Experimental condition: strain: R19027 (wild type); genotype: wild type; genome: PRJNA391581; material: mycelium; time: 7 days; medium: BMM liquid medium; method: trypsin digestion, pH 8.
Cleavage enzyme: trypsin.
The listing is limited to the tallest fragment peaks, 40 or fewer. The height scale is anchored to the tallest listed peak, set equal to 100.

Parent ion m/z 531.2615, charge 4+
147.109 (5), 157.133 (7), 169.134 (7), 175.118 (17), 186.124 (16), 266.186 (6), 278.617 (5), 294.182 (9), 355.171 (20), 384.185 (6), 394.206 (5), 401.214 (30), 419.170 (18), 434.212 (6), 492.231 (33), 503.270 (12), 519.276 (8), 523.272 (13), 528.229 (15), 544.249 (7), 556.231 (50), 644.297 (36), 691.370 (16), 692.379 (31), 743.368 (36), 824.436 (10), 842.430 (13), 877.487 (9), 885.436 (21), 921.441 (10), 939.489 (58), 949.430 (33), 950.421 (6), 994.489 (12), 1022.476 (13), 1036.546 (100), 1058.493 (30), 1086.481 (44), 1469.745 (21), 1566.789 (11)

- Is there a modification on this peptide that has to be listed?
  Yes. Mods: oxidation on M2.

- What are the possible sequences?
  1. RM(+15.99)DHPPAQHPPVVNEPER: 0.99

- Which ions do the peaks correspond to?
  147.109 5 n/a
157.133 7 n/a
169.134 7 n/a
175.118 17 y1+
186.124 16 n/a
266.186 6 n/a
278.617 5 b4++
294.182 9 int PPV
355.171 20 b3-CH4SO+
384.185 6 y3-NH3+
394.206 5 int PPAQ
401.214 30 y3+
419.170 18 b3+
434.212 6 int PAQH
492.231 33 b4-CH4SO+
503.270 12 n/a
519.276 8 n/a
523.272 13 n/a
528.229 15 n/a
544.249 7 n/a
556.231 50 b4+
644.297 36 y5+
691.370 16 n/a
692.379 31 n/a
743.368 36 y6+
824.436 10 y7-H2O+
842.430 13 y7+
877.487 9 n/a
885.436 21 b8-CH4SO+
921.441 10 n/a
939.489 58 y8+
949.430 33 b8+
950.421 6 n/a
994.489 12 n/a
1022.476 13 n/a
1036.546 100 y9+
1058.493 30 a9+
1086.481 44 b9+
1469.745 21 y13+
1566.789 11 y14+